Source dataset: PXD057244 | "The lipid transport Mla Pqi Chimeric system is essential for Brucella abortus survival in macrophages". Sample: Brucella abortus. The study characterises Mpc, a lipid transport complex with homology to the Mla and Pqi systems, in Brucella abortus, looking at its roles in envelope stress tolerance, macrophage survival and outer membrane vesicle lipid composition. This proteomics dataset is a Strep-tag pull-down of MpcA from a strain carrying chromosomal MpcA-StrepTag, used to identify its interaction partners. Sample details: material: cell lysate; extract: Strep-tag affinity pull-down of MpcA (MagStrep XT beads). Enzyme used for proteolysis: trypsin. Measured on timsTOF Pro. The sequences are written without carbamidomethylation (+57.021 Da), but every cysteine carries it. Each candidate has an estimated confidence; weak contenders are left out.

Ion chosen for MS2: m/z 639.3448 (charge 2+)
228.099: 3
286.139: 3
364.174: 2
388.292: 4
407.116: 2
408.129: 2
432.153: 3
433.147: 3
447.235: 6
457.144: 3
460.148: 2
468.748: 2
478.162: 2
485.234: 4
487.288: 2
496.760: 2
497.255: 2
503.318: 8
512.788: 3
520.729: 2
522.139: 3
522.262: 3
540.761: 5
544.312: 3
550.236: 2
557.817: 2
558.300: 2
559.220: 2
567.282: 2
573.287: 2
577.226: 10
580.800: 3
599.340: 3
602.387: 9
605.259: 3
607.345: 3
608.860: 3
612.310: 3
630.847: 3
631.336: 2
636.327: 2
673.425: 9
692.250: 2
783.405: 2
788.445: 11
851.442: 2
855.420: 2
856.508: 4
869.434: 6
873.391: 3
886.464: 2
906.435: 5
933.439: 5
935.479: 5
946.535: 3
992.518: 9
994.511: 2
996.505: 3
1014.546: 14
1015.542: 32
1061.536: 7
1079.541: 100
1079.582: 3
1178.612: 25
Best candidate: VVSGM(ox)DAVDKIK
Match probability: 0.99
Molecular formula: C54H96N14O19S; Theoretical neutral mass: 1276.6697 Da; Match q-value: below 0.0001; Order not fixed by the main ion series: K10-K12
Ion assignments: y3 = 388.292, y4 = 503.318, y5 = 602.387, y6 = 673.425, y7 = 788.445, y8 = 935.479, y9++ = 496.760, y10 = 1079.541, y11 = 1178.612, b6 = 605.259, y10-CH4SO = 1015.542, y10-H2O = 1061.536, y11-H2O++ = 580.800, precursor-CH4SO++ = 607.345, DAV internal = 286.139